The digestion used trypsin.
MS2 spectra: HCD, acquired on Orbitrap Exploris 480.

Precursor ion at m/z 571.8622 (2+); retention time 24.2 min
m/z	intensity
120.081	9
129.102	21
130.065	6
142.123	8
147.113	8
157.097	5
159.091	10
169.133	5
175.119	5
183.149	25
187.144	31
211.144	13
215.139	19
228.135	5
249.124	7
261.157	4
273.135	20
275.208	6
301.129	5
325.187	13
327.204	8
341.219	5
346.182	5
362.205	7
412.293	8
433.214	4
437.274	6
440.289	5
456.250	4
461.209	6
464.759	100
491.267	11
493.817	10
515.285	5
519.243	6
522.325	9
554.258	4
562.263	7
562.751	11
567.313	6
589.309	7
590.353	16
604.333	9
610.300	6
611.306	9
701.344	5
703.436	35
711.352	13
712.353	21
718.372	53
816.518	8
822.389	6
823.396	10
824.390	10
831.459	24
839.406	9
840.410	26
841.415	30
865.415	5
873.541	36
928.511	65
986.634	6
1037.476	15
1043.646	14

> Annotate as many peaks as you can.
129.10 -> a2; 147.11 -> y1; 157.10 -> b2; 228.14 -> int(GLG); 275.21 -> y2; 327.20 -> b4; 341.22 -> int(GLGI); 412.29 -> a5; 437.27 -> y8(2+); 440.29 -> b5; 493.82 -> y9(2+); 522.33 -> y10(2+); 590.35 -> y5; 703.44 -> y6; 816.52 -> y7; 873.54 -> y8; 986.63 -> y9; 1043.65 -> y10

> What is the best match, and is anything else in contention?
#1 VGLGIIVSEKK (very high, 99%)